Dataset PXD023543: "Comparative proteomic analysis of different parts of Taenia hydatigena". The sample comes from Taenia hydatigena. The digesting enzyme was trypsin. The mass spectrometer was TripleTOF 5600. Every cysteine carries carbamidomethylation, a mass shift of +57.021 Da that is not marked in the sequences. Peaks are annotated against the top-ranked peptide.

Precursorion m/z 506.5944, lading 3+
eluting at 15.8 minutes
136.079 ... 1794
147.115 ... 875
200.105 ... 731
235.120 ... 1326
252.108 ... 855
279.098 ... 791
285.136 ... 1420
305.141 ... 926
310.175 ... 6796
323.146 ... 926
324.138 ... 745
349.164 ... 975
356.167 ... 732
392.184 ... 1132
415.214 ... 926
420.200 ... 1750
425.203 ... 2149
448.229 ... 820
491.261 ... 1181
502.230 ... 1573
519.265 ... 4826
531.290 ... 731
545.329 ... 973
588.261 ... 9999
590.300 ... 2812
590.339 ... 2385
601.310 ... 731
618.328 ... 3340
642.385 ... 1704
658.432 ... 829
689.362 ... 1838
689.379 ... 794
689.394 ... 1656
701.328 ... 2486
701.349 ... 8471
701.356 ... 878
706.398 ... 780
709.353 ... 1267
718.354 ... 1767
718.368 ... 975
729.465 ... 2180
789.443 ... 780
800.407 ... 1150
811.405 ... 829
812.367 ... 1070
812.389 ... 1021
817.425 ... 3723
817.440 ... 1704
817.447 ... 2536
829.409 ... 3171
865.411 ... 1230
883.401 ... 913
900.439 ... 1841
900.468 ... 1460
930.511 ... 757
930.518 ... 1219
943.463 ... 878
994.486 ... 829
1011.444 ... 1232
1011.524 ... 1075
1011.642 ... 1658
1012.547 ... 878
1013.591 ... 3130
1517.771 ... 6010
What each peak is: y(1) +K 147.115 | y(2) +Y 310.175 | y(3) +D 425.203 | y(4) +Y 588.261 | y(5) +I 701.349 | y(6) +Q 829.409 | y(6)²⁺ 415.214 | y(7) +A 900.439 | b(4) 448.229 | b(5) +A 519.265 | b(6) +V 618.328 | b(7) +A 689.379 | b(8) +Q 817.425 | b(9) +I 930.518 | y(6)-H2O 811.405 | y(6)-NH3 812.389 | y(8)-H2O²⁺ 491.261 | b(6)-NH3 601.310 | b(8)-NH3 800.407 | a(6) 590.339 | precursor 1517.771 | int PH 235.120 | int HN 252.108 | int YD 279.098 | int HNA 323.146 | int PHNA 420.200 | int PHNAVA 590.300
Rank 1: VPHNAVAQIYDYK, probability 99%
PTMs: none; Calculated mass: 1516.7674 Da; Explained intensity: 59%; Bond coverage: 9 of 12; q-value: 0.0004; Measured neutral mass: 1516.761 Da; Stretches of unproven order: V1-N4